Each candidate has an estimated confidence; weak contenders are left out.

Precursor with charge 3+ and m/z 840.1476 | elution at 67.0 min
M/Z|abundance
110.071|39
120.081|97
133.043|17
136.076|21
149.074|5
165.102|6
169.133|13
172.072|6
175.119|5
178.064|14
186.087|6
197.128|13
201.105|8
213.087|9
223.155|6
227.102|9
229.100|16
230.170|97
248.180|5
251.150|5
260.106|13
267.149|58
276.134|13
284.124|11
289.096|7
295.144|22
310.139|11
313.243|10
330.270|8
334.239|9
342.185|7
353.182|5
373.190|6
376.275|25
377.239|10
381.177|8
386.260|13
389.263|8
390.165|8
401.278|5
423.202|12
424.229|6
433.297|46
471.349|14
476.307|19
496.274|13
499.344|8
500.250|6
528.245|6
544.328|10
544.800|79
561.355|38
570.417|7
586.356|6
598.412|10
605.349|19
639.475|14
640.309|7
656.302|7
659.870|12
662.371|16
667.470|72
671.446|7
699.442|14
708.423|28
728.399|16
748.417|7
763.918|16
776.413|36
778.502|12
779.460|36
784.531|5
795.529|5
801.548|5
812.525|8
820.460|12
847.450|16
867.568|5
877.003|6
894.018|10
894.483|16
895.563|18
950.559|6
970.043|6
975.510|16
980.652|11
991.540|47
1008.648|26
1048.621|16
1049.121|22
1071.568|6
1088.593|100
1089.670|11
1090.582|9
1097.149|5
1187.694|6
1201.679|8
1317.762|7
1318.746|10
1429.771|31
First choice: FFQPVLK(+229.16)PMLPPDAFQGK(+229.16), almost certain, 99%
Matched intensity: 65%; Backbone bonds with an ion: 14 of 17; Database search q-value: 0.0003; Organism: Mus musculus; Neutral mass: 2517.421 Da; Residues whose order the peaks leave open: P4-V5, P8-M9
Identified fragments: imm F at 120.081, internal PV-CO at 169.133, internal QG at 186.087, internal PV at 197.128, internal PM-CO at 201.105, internal PD at 213.087, internal PM at 229.100, tag ion at 230.170, a2 at 267.149, internal FQ at 276.134, internal PDA at 284.124, b2 at 295.144, internal PPD at 310.139, internal PML at 342.185, y1 at 376.275, internal PPDA at 381.177, b3 at 423.202, y2 at 433.297, internal LK(+229.16) at 471.349, y7²⁺ at 496.274, internal PPDAF at 528.245, y3-NH3 at 544.328, y8²⁺ at 544.800, y3 at 561.355, internal VLK(+229.16) at 570.417, internal K(+229.16)PM at 586.356, internal PPDAFQ at 656.302, internal PVLK(+229.16) at 667.470, internal LK(+229.16)PM at 699.442, y4 at 708.423, y5 at 779.460, y12²⁺ at 894.018, y6 at 894.483, internal PVLK(+229.16)PM at 895.563, y13²⁺ at 950.559, y7 at 991.540, y15²⁺ at 1048.621, y15²⁺ 13C at 1049.121, y8-NH3 at 1071.568, y8 at 1088.593, b7 at 1089.670, y9 at 1201.679, b9 at 1317.762, y11 at 1429.771

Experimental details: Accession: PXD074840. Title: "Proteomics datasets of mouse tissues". The sample material stems from Mus musculus. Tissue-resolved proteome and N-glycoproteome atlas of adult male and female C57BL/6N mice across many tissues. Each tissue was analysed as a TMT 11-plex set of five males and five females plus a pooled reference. Sample conditions: strain: C57BL/6N; sex: male and female mixed in TMT set. Digest: trypsin. Precursors were fragmented using HCD; instrument: Orbitrap Exploris 240.